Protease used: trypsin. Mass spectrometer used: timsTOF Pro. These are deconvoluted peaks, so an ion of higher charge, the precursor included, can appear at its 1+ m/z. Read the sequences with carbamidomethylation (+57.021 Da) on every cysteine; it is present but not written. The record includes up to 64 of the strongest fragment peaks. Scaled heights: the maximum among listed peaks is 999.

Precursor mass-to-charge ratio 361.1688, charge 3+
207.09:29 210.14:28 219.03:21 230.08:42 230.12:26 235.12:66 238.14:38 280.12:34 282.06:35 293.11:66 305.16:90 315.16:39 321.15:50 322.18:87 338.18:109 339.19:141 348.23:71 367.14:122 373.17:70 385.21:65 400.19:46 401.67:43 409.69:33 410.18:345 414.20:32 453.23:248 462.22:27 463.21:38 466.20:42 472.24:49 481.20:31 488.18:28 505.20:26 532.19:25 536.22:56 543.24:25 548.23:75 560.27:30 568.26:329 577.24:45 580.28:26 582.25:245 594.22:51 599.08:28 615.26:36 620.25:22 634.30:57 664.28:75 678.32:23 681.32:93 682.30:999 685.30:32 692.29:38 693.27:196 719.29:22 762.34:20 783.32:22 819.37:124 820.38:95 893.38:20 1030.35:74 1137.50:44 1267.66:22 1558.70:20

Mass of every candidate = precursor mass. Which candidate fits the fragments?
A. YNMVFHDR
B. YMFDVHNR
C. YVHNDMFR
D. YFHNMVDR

Answer: C, YVHNDMFR. Ion matches (b and y): 0 for A, 0 for B, 7 for C and 1 for D.

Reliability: secure
Peak assignments: 230.08 -> internal ND | 305.16 -> y2-17 | 322.18 -> y2 | 367.14 -> internal HND | 400.19 -> b3 | 401.67 -> y6-17(2+) | 410.18 -> y6(2+) | 453.23 -> y3 | 466.20 -> internal VHND | 568.26 -> y4 | 664.28 -> y5-18 | 682.30 -> y5 | 819.37 -> y6